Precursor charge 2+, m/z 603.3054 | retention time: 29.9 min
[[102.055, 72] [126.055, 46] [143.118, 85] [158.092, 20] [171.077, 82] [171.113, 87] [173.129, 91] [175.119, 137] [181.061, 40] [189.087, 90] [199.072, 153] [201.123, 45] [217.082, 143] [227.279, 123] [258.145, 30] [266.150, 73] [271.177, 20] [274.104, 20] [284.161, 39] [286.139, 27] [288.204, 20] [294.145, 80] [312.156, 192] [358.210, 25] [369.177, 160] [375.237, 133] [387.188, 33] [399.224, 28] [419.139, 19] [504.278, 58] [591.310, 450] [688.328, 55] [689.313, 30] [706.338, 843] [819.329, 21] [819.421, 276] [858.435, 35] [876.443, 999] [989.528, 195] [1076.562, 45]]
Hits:
1. ESLGLDSESIR: 99%
Formula: C49H84N14O21; Calculated mass: 1204.5935 Da; Error: +2.2 ppm; Matched intensity: 90%; Bond coverage: 10 of 10; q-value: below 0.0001; Stretches of unproven order: none
What each peak is: y8 at 876.443; y6 at 706.338; y5 at 591.310; y7 at 819.421; y9 at 989.528; b3-18 at 312.156; b4-18 at 369.177; b2-18 at 199.072; b2 at 217.082; y1 at 175.119; y3 at 375.237; int SL-28 at 173.129; a2 at 189.087; int LG at 171.113; int LG-28 at 143.118; a1 at 102.055; y4 at 504.278; y6-18 at 688.328; int SL at 201.123; y10 at 1076.562; y8-18 at 858.435; b4 at 387.188; y6-17 at 689.313; int SLG at 258.145; int LGLD at 399.224; int GLD at 286.139; y3-17 at 358.210; y2 at 288.204; y2-17 at 271.177; y1-17 at 158.092; int DSES at 419.139

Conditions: Proteolysis: trypsin. Fragmentation was done with HCD.